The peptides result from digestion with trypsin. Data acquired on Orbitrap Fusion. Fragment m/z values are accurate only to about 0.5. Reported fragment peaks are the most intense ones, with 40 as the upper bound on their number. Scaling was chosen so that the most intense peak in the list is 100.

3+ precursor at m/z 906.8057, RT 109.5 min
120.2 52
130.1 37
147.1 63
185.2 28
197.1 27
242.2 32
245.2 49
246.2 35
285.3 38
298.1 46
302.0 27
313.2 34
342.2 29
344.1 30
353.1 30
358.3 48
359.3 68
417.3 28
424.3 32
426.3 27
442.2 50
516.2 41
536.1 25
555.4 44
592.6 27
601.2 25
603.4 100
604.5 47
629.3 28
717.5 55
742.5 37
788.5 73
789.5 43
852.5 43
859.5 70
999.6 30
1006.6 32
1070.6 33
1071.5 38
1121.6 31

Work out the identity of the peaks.
y1 +K = 147.1, y2 +V = 246.2, y3 +L = 359.3, y5 +PF = 603.4, y6 +N = 717.5, y7 +A = 788.5, y8 +A = 859.5, y9 +F = 1006.6, y10 +D = 1121.6, b3 +LGA = 242.2, b4 +A = 313.2, b5 +L = 426.3, b6 +E = 555.4, b9 +PAE = 852.5, b10 +F = 999.6, b11 +A = 1070.6, b11 2+ = 536.1, b12 2+ +L = 592.6, y3-NH3 = 342.2, imm F = 120.2, y5 iso1 = 604.5, y7 iso1 = 789.5

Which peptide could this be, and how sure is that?
LGAALEPAEFALLDDADFAANPFLVK
Conf.: very high, 99%